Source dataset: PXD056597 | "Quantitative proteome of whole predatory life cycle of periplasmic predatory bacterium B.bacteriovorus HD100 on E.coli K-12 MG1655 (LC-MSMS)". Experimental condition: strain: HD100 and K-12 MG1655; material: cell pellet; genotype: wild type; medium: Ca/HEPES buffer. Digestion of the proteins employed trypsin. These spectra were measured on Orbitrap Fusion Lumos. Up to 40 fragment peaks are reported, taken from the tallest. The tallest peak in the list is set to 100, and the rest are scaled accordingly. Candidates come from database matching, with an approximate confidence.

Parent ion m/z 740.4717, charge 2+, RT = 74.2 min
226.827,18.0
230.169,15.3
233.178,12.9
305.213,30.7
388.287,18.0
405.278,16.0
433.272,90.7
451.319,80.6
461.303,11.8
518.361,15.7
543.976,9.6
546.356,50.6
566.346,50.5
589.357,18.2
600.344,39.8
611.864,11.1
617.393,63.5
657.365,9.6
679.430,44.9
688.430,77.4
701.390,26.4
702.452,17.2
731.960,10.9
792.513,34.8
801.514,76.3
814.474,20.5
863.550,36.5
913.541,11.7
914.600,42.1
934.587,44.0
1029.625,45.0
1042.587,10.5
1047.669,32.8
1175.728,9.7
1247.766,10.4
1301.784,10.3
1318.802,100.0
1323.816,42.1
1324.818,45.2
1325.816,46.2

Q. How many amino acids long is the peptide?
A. The peptide has 8 residues.

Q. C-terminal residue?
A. Lysine (K)

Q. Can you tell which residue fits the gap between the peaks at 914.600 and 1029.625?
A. They sit 115.025 apart, and that matches aspartate (D) (residue mass 115.027).

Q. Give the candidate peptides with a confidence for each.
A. [TMTpro]-QIAALIDK[TMTpro]
Est. probability: 0.99

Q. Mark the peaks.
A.
| m/z | ion |
|---|---|
| 451.319 | y1 |
| 566.346 | y2 |
| 679.430 | y3 |
| 792.513 | y4 |
| 863.550 | y5 |
| 934.587 | y6 |
| 1047.669 | y7 |
| 433.272 | b1 |
| 546.356 | b2 |
| 617.393 | b3 |
| 688.430 | b4 |
| 801.514 | b5 |
| 914.600 | b6 |
| 1029.625 | b7 |
| 405.278 | a1 |
| 518.361 | a2 |
| 731.960 | p-NH3^2+ |
| 305.213 | cleaved tag |

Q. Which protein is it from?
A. DNA-directed RNA polymerase subunit beta' (rpoC, Q6MJ10), residues 587 to 594.

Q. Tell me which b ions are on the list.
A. b1, b2, b3, b4, b5, b6 and b7.

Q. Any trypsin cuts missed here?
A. No site was missed.